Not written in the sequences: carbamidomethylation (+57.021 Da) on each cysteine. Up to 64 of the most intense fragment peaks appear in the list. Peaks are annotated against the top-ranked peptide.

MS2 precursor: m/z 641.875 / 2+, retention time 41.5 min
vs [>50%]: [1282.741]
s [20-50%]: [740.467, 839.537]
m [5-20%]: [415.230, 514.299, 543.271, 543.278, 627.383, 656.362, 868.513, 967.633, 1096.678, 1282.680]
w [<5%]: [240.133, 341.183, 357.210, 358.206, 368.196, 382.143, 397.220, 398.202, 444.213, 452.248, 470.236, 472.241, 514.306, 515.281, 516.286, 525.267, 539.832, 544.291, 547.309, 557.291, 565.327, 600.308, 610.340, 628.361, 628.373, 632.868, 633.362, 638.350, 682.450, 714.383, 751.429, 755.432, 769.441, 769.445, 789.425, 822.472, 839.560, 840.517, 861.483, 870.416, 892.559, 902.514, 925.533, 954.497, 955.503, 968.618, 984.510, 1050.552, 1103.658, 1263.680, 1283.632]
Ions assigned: y3+ +PNK = 358.206, y4+ +G = 415.230, y5+ +V = 514.299, y6+ +I = 627.383, y7+ +I = 740.467, y8+ +V = 839.537, y9+ +K = 967.633, y10+ +E = 1096.678, b4+ = 444.213, b5+ +V = 543.278, b6+ +I = 656.362, b7+ +I = 769.445, b8+ +V = 868.513, b9+ +G = 925.533, y3-NH3+ = 341.183, y4-H2O+ = 397.220, y4-NH3+ = 398.202, y10-H2O++ = 539.832, b5-H2O+ = 525.267, b6-H2O+ = 638.350, b7-H2O+ = 751.429, a5+ = 515.281, a8+ = 840.517, parent-H2O++ = 632.868, parent-NH3++ = 633.362, parent+ = 1282.741, int(VGPN) = 368.196
Top hit: GEEKVIIVGPNK - 99%
Mods: none
Calculated monoisotopic mass: 1281.7293 Da
Observed mass: 1281.735 Da
Order not fixed by the main ion series: G1-E2, P10-K12

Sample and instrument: The biological source of the sample is Chryseobacterium nematophagum. The sample: material: culture supernatant (secreted proteins); genotype: wild type; time: overnight culture; extract: TCA precipitation. Digestion protease: trypsin. Instrument | timsTOF HT.